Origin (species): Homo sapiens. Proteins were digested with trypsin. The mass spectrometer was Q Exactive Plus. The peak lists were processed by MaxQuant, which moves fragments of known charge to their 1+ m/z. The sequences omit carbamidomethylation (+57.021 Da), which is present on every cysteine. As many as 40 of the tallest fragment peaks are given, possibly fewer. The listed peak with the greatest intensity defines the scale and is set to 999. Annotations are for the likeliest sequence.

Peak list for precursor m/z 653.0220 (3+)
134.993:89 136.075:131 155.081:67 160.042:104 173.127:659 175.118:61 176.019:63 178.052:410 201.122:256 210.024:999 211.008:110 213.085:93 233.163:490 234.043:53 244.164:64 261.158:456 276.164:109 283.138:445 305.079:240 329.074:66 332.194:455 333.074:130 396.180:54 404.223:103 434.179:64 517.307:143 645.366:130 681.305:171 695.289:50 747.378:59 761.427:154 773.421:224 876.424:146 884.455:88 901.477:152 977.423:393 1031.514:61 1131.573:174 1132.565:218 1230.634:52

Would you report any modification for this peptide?
No.

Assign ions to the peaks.
175.118 y1 +R | 276.164 y2 +T | 404.223 y3 +Q | 517.307 y4 +L | 645.366 y5 +Q | 773.421 y6 +Q | 901.477 y7 +Q | 1131.573 y9 +TE | 1230.634 y10 +V | 261.158 b2 +FI | 332.194 b3 +A | 884.455 y7-NH3 | 233.163 a2 | 283.138 int. PGQ

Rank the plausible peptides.
FIAIPGQVTEQQQLQTR
Confidence: almost certain, 99%

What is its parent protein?
Sialidase-2 (NEU2, Q9Y3R4), residues 102 to 118.

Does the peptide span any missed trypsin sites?
None.

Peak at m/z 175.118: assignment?
It is y1 at m/z 175.118: the last residue (R), charge 1+.